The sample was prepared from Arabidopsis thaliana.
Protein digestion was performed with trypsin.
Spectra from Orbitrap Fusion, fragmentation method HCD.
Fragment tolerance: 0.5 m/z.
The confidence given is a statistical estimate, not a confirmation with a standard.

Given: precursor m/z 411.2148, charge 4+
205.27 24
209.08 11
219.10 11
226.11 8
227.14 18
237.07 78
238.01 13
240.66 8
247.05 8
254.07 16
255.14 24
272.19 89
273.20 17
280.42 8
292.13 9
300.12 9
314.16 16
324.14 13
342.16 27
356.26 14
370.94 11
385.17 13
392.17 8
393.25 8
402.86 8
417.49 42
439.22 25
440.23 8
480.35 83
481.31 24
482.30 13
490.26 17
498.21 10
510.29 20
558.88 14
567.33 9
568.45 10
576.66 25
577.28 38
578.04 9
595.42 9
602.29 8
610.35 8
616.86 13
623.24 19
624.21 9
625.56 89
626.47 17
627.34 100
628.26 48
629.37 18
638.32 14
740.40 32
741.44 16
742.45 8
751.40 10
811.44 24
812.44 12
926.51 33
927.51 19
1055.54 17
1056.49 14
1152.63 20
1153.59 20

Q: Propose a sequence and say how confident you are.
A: TYKPPEDALFAHPR (confidence 0.99)

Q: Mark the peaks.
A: 272.19 y2 | 205.27 y3 2+ | 480.35 y4 | 240.66 y4 2+ | 627.34 y5 | 314.16 y5 2+ | 740.40 y6 | 370.94 y6 2+ | 811.44 y7 | 926.51 y8 | 1055.54 y9 | 1152.63 y10 | 577.28 y10 2+ | 385.17 y10 3+ | 625.56 y11 2+ | 417.49 y11 3+ | 393.25 b3 | 490.26 b4 | 255.14 y2-NH3 | 392.17 y3-NH3 | 610.35 y5-NH3 | 247.05 b2-H2O | 237.07 a2 | 481.31 y4 isotope | 628.26 y5 isotope | 741.44 y6 isotope | 812.44 y7 isotope | 927.51 y8 isotope | 1056.49 y9 isotope

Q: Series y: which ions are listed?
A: y2, y3, y4, y5, y6, y7, y8, y9, y10 and y11.